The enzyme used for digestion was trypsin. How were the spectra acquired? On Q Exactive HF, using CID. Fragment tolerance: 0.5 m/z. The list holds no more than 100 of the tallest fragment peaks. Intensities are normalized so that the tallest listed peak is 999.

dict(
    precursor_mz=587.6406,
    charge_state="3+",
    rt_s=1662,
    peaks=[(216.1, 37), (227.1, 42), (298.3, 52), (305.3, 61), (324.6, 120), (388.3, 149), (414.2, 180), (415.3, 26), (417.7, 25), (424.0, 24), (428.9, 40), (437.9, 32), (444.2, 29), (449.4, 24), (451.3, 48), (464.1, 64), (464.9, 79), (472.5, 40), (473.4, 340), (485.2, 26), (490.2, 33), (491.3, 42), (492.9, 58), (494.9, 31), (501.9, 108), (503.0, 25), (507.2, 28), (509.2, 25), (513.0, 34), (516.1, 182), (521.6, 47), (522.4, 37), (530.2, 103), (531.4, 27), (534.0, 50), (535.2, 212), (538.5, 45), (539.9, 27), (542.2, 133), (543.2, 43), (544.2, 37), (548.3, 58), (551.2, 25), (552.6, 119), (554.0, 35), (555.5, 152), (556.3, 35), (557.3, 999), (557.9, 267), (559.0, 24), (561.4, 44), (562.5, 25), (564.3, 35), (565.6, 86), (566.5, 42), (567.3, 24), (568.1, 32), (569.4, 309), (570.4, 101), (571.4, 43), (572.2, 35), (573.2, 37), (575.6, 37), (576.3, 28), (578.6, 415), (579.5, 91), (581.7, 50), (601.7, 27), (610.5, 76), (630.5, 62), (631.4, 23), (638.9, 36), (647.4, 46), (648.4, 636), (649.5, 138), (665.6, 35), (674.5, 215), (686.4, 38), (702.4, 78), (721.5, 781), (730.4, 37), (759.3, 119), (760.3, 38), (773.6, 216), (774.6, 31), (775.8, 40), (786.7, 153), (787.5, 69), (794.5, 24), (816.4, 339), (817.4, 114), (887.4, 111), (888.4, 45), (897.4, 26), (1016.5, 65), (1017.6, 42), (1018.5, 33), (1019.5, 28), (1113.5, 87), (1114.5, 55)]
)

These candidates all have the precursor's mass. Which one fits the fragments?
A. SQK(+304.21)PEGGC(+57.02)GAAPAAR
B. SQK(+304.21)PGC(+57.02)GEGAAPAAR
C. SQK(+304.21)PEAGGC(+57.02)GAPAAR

The answer is C. b and y ions matched: 18 for A, 14 for B and 23 for C.

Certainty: 0.99
Fragment assignments:
ion	m/z
b2+	216.1
b3++	324.6
y4+	414.2
y4+ isotope	415.3
y10++	444.2
b6++	473.4
y5+	485.2
b7++	501.9
y13+++	516.1
b8++	530.2
y6+	542.2
y6+ isotope	543.2
y12++	557.3
b3+	648.4
b3+ isotope	649.5
b11++	674.5
y7+	702.4
y8+	759.3
y8+ isotope	760.3
y13++	773.6
y9+	816.4
y9+ isotope	817.4
y10+	887.4
y10+ isotope	888.4
y11+	1016.5
y11+ isotope	1017.6
y12+	1113.5
y12+ isotope	1114.5